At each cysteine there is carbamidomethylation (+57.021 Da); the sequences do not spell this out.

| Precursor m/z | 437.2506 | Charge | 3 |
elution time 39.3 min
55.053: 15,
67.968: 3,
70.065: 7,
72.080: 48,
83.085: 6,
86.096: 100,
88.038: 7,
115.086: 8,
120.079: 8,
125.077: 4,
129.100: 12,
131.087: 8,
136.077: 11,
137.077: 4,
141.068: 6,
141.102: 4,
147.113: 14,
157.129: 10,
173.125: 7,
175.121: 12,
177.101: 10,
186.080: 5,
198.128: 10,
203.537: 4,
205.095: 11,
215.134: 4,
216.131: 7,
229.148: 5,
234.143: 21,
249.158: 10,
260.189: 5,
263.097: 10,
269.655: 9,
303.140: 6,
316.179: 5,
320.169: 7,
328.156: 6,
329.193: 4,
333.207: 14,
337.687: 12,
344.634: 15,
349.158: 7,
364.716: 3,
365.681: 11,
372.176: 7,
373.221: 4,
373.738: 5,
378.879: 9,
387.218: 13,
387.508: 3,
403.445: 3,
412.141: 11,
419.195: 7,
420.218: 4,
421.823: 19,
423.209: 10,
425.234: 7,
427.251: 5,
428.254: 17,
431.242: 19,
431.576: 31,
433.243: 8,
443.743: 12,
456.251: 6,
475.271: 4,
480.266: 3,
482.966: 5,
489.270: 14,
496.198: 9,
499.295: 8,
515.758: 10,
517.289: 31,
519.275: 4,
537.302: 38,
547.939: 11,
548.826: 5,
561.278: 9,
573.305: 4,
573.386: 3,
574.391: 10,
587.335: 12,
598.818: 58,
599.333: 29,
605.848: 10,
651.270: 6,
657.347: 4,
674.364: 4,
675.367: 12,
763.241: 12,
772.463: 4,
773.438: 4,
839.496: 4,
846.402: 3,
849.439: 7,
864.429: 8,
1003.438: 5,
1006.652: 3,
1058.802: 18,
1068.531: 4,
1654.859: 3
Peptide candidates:
1) LYRPGSVGFVSK: 90%
Modifications: none | Formula: C61H96N16O16 | Theoretical neutral mass: 1308.7190 Da | Error: +8.3 ppm | Share of listed intensity explained: 48% | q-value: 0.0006 | Precursor neutral mass: 1308.730 Da
What each peak is:
m/z 86.096: immonium L/I
m/z 598.818: y11++
m/z 72.080: immonium V
m/z 537.302: y5
m/z 431.576: precursor-NH3+++
m/z 517.289: y10++
m/z 234.143: y2
m/z 431.242: precursor-H2O+++
m/z 147.113: y1
m/z 489.270: b9++
m/z 333.207: y3
m/z 387.218: b7++
m/z 587.335: b5
m/z 337.687: b6++
m/z 136.077: immonium Y
m/z 205.095: internal GF
m/z 249.158: a2
m/z 177.101: internal GF-CO
m/z 120.079: immonium F
m/z 320.169: internal YR
m/z 70.065: immonium P
m/z 216.131: y2-H2O
m/z 674.364: b6
m/z 573.305: b11-H2O++
m/z 773.438: b7
m/z 657.347: b6-NH3
m/z 480.266: b9-H2O++

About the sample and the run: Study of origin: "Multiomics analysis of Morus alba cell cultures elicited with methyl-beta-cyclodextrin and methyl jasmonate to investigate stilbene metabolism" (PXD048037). The sample was sourced from Morus alba. Morus alba cell suspension cultures were elicited with methyl-beta-cyclodextrin plus methyl jasmonate to study stilbene biosynthesis. Elicited and control cultures were sampled over a time course, and label-free proteomics was run at 24, 48 and 72 hours alongside RNA-seq used to reannotate the genome. Digest: trypsin. Spectra were recorded on 6550 iFunnel Q-TOF LC/MS using CID fragmentation.